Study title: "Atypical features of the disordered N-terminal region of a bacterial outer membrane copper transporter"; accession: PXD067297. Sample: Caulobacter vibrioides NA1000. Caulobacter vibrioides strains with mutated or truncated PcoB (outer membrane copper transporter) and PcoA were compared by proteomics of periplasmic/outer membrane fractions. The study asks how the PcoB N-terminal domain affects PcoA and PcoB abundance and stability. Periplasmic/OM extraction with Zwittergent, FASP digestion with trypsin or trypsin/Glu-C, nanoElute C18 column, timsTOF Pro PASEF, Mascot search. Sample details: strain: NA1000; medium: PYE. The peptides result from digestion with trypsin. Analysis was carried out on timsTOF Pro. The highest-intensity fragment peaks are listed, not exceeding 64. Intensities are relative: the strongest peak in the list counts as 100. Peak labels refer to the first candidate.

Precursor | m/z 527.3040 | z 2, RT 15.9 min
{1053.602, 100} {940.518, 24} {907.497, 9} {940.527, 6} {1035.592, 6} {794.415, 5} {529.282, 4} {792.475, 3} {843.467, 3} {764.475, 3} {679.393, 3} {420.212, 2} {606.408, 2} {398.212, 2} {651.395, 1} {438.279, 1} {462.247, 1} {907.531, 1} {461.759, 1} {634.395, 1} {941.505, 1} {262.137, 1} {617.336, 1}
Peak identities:
y(2): 262.137
y(4): 420.212
y(8): 843.467
y(9): 940.518
b(4): 438.279
b(6): 634.395
b(8): 792.475
b(9): 907.497
y(9)-H2O²⁺: 461.759
y(9)-NH3²⁺: 462.247
a(6): 606.408
a(8): 764.475
parent: 1053.602
Candidate: LPARPVSADK
Estimated confidence: 99%
Mods: none
Elemental formula: C46H80N14O14
Theoretical neutral mass: 1052.5978 Da
Bonds covered: 6 of 9
Species: Caulobacter vibrioides
Precursor neutral mass: 1052.593 Da
Order taken from the database: A3-R4, P5-V6, S7-A8